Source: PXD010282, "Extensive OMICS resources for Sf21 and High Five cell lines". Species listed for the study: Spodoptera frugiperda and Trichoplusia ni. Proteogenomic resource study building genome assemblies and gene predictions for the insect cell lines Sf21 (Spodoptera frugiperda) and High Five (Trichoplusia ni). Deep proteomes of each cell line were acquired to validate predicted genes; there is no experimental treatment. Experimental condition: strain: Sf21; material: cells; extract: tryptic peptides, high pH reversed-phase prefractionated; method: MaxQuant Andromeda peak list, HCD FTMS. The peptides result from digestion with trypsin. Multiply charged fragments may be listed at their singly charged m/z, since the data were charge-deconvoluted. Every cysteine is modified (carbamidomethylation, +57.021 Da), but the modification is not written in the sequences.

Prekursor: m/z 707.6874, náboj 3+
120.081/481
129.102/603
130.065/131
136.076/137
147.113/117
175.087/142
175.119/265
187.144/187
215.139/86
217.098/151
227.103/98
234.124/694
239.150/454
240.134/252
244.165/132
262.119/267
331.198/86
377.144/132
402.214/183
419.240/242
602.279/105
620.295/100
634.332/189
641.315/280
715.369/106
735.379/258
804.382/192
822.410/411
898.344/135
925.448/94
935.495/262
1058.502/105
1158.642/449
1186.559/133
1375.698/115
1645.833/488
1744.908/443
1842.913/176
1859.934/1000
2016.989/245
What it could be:
* NFDVNRPSGAQLSTSQPFR - very high
Modified residues: none; Elemental formula: C91H141N29O30; Monoisotopic mass: 2120.0399 Da; Precursor error: +0.2 ppm; Matched intensity: 60%; Observed mass: 2120.040 Da
Marked peaks: y17 at 1859.934; a2 at 234.124; y15 at 1645.833; imm. F at 120.081; y16 at 1744.908; y7 at 822.410; b12-H2O 2+ at 641.315; b2 at 262.119; y1 at 175.119; y8 at 935.495; y6 at 735.379; y3 at 419.240; y5 at 634.332; y3-NH3 at 402.214; y17-NH3 at 1842.913; b11 at 1186.559; b3 at 377.144; y13 at 1375.698; b10 at 1058.502